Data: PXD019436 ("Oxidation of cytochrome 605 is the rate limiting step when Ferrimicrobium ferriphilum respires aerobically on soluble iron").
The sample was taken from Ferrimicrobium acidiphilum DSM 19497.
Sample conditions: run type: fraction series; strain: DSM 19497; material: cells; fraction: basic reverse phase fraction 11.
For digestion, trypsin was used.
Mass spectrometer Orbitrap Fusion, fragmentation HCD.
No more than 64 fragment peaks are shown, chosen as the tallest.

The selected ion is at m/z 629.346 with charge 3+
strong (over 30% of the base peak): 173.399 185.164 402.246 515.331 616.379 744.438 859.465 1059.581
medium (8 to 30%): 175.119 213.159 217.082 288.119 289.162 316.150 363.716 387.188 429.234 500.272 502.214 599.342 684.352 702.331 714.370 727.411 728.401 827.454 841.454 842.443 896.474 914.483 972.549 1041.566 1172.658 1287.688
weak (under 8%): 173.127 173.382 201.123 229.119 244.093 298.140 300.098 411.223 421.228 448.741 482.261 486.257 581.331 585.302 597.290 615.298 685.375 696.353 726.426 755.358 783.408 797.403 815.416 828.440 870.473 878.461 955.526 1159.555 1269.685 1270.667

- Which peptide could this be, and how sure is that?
  IVSEAVDLSLDQTLLNR
Confidence in the match: 99%

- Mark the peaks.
  173.127 [internal-LS-CO]; 175.119 [y1]; 185.164 [a2]; 201.123 [internal-LS]; 213.159 [b2]; 217.082 [internal-SE]; 229.119 [internal-DL]; 244.093 [internal-DQ]; 288.119 [internal-SEA]; 289.162 [y2]; 298.140 [internal-VSE-H2O]; 316.150 [internal-VSE]; 363.716 [y6-H2O^2]; 387.188 [internal-VSEA]; 402.246 [y3]; 411.223 [b4-H2O]; 421.228 [y7-H2O^2]; 429.234 [b4]; 482.261 [b5-H2O]; 500.272 [b5]; 515.331 [y4]; 581.331 [b6-H2O]; 599.342 [b6]; 616.379 [y5]; 685.375 [y12-NH3^2]; 696.353 [b7-H2O]; 714.370 [b7]; 726.426 [y6-H2O]; 727.411 [y6-NH3]; 744.438 [y6]; 827.454 [b8]; 828.440 [y15-H2O^2]; 841.454 [y7-H2O]; 842.443 [y7-NH3]; 859.465 [y7]; 878.461 [y16-NH3^2]; 896.474 [b9-H2O]; 914.483 [b9]; 955.526 [y8-NH3]; 972.549 [y8]; 1041.566 [y9-H2O]; 1059.581 [y9]; 1172.658 [y10]; 1269.685 [y11-H2O]; 1270.667 [b12]; 1287.688 [y11]

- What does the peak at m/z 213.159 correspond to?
  The m/z 213.159 peak is b2, meaning the first 2 residues (IV), charge 1+.

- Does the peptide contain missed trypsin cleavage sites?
  No missed cleavages.

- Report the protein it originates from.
  Vegetative protein 296 (sufC2, A0A0D8FY49), residues 119 to 135.